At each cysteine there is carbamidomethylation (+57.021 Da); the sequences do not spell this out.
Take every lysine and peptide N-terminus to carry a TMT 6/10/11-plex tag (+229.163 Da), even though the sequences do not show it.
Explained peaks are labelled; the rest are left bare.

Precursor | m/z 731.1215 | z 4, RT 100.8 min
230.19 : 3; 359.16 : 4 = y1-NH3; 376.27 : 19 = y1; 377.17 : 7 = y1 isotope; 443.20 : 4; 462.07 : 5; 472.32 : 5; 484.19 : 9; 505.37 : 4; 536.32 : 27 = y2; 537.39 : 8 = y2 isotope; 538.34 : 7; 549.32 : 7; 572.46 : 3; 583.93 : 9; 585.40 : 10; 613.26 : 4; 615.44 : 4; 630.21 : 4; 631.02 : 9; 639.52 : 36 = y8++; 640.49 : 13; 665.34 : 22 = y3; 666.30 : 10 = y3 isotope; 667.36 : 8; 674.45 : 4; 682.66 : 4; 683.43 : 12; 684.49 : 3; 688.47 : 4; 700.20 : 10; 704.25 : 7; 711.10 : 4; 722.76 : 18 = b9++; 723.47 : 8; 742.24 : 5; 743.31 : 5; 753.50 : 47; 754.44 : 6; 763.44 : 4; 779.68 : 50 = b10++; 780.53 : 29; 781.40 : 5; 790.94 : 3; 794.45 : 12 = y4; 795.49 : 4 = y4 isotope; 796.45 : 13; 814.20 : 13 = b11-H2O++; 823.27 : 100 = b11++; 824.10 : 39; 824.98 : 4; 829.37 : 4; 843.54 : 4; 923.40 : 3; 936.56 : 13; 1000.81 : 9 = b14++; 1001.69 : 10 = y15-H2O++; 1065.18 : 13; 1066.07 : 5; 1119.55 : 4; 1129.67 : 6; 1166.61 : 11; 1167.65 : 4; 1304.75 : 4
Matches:
1. KAEDIENDALSPEEQEECK (confidence 99%)
Chemical formula: C114[13C]12H204N27[15N]3O46S | Calculated monoisotopic mass: 2920.4580 Da | Intensity explained: 47% | Precursor neutral mass: 2920.457 Da | Order not fixed by the main ion series: K1-A9, P12-E14

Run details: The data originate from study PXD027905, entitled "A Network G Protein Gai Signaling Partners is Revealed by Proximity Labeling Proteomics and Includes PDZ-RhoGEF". The sample is from Homo sapiens. Digestion: trypsin. Data were collected with CID fragmentation on Orbitrap Fusion. Fragments were measured at unit resolution, so match them within 0.5 m/z.